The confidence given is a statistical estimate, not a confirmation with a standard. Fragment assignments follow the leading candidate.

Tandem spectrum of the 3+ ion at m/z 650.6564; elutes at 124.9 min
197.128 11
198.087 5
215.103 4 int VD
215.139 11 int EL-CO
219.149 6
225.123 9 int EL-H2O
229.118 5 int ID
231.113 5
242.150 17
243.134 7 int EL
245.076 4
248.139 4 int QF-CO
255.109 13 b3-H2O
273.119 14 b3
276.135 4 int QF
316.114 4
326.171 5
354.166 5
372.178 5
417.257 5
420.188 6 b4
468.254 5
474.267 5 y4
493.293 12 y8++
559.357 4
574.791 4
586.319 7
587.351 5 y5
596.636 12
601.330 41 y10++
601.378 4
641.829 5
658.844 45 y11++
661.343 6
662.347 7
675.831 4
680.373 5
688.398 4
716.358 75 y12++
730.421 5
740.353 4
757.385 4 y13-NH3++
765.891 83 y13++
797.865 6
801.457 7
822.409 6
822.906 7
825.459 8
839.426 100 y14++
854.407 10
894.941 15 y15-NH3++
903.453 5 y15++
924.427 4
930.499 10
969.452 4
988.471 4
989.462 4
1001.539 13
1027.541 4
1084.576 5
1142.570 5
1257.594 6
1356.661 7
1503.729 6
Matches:
1. GSQFVDDSELRELAIDR - 99%
PTMs: none
Chemical formula: C82H132N24O31
Calculated mass: 1948.9490 Da
Bond coverage: 9 of 16
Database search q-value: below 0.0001
From protein: Deoxyhypusine synthase-like protein (CT0011, Q8KGF7)
Location: 113-129
Neutral mass: 1948.947 Da
Residues the ladder does not order: G1-S2, S8-E9, L10-E12, A14-R17

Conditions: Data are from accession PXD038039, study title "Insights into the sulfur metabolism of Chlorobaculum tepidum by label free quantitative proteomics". The sample material stems from Chlorobaculum tepidum TLS. Sample details: material: whole cell lysate; time: 40 hours post incubation. The digest was prepared with trypsin. How were the ions fragmented? By HCD.